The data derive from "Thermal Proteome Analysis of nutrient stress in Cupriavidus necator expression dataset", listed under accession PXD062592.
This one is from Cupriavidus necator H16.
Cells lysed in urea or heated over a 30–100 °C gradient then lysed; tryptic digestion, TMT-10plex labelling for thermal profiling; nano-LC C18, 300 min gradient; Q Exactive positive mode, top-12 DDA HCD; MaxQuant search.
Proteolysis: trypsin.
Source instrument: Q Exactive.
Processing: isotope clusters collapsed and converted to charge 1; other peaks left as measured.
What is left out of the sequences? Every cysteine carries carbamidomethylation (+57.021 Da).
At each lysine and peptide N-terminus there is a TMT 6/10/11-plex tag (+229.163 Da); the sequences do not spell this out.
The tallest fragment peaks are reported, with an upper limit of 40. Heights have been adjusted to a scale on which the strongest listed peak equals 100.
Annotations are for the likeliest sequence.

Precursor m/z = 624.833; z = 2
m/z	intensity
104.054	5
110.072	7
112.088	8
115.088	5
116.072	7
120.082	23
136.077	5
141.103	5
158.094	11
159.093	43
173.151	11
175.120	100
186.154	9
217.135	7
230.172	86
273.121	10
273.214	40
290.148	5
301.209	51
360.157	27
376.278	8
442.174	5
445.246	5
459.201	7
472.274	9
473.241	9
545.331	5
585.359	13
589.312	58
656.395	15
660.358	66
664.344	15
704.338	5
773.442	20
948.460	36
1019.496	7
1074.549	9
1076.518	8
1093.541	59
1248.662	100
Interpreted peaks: 1248.662 precursor, 175.120 y(1), 230.172 whole tag, 660.358 b(4), 589.312 y(4), 301.209 b(1), 159.093 immonium W, 273.214 a(1), 948.460 y(7), 360.157 internal PFD, 120.082 immonium F, 773.442 b(5), 158.094 y(1)-NH3, 273.121 y(2)-NH3, 1074.549 b(7), 473.241 internal PFDL, 112.088 immonium R-NH3, 459.201 y(3)-NH3, 545.331 b(3), 704.338 y(5), 290.148 y(2)
Plausible peptides:
  APFDLWDR, confident
PTMs: only the fixed ones
Chemical formula: C56[13C]4H86N13[15N]O15
Theoretical neutral mass: 1247.6502 Da
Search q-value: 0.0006
Protein match: Chaperone protein HtpG (htpG, Q0K8D7)
Residues: 289-296
Species: Cupriavidus necator
Observed mass: 1247.651 Da
Residues the ladder does not order: P2-F3